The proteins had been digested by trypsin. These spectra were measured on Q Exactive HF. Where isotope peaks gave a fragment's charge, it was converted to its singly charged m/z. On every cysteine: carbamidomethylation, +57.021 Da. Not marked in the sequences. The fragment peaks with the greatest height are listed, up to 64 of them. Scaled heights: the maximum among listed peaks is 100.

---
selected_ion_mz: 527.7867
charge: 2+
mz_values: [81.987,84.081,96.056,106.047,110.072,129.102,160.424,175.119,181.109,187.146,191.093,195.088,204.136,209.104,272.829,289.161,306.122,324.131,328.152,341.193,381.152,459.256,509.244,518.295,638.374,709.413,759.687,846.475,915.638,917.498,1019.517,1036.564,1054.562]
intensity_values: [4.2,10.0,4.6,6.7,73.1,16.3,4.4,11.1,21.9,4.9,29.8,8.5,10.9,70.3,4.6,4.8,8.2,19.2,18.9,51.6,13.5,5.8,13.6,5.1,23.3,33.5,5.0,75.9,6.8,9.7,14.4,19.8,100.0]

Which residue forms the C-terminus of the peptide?
R, arginine.

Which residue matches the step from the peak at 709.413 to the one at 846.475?
Between the peaks lies a gap of 137.062, matching histidine (H), for which the residue mass is 137.059.

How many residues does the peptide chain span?
Length: 10 residues.

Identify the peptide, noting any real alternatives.
HAHAHVLGGR
Confidence: 99%

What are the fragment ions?
175.119: y1, 289.161: y3, 638.374: y6, 709.413: y7, 846.475: y8, 917.498: y9, 459.256: y9(2+), 209.104: b2, 191.093: b2-H2O, 328.152: b3-H2O, 181.109: a2, 1054.562: parent, 110.072: imm H

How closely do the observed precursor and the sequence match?
Theory gives m/z 527.7863; the error is then +0.8 ppm.